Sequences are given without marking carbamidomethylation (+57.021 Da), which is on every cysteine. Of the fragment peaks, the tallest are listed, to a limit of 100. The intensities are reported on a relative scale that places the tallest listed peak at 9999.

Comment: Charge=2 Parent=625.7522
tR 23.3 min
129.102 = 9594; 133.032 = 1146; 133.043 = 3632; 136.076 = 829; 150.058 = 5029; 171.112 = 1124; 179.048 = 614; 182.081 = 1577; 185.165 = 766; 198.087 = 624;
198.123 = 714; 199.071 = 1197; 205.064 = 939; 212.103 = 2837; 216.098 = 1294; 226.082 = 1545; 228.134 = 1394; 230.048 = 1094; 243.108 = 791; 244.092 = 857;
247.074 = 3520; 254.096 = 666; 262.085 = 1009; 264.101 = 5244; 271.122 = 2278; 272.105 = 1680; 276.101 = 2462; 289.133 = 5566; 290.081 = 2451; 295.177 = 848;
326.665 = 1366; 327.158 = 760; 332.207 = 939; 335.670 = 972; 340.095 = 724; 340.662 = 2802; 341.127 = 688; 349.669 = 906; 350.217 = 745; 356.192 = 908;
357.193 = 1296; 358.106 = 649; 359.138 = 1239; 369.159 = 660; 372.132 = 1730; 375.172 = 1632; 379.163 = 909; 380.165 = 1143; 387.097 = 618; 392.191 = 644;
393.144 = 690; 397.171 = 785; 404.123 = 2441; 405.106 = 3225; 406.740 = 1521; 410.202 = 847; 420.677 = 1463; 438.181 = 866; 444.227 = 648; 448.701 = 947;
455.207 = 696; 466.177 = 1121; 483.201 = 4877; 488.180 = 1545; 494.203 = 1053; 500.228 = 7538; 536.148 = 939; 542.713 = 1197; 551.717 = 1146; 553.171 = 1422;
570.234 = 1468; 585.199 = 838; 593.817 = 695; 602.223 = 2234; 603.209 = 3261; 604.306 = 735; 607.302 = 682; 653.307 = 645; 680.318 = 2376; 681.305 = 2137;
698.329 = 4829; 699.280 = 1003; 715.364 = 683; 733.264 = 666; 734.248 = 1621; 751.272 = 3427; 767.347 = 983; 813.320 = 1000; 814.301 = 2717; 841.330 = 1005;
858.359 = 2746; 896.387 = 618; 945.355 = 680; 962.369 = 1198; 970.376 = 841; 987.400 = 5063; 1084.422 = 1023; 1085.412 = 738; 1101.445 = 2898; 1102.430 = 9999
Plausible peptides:
  KCPNPTCENM, probability 0.99
Molecular formula: C48H79N15O18S3; Error: +0.7 ppm; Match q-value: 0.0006; Stretches of unproven order: K1-C2, P3-N4, P5-T6
Peak identities: 133.043 [imm C(cam)] | 150.058 [y1] | 212.103 [internal PN] | 216.098 [internal EN-CO] | 226.082 [internal EN-H2O] | 244.092 [internal EN] | 247.074 [y2-NH3] | 262.085 [internal TC] | 264.101 [y2] | 271.122 [b2-H2O] | 272.105 [b2-NH3] | 289.133 [b2] | 290.081 [internal CE] | 340.662 [b6-H2O++] | 341.127 [internal PTC-H2O] | 349.669 [b6++] | 359.138 [internal PTC] | 369.159 [b3-NH3] | 372.132 [internal CPN] | 393.144 [y3] | 404.123 [internal CEN] | 410.202 [internal PNPT] | 420.677 [b7-H2O++] | 483.201 [b4-NH3] | 488.180 [internal PTCE] | 494.203 [b8++] | 500.228 [b4] | 536.148 [y4-NH3] | 542.713 [b9-NH3++] | 553.171 [y4] | 570.234 [internal PNPTC] | 602.223 [internal PTCEN] | 680.318 [b6-H2O] | 681.305 [b6-NH3] | 698.329 [b6] | 699.280 [internal PNPTCE] | 733.264 [y6-H2O] | 734.248 [y6-NH3] | 751.272 [y6] | 841.330 [b7-NH3] | 858.359 [b7] | 962.369 [y8] | 970.376 [b8-NH3] | 987.400 [b8] | 1084.422 [b9-NH3] | 1101.445 [b9]

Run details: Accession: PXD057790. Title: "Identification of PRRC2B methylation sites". The sample material stems from Homo sapiens. The study asks whether arginines in the RG-rich regions of the human RNA-binding protein PRRC2B are methylated. HA-tagged PRRC2B was immunoprecipitated from transfected HEK 293T cells, digested with chymotrypsin and analysed by LC-MS/MS to map methylated arginines. The sample: strain: HEK 293T; extract: chymotrypsin digest. Enzymatic digestion was performed using chymotrypsin. Peptides were fragmented with HCD and the spectra were recorded on Q Exactive.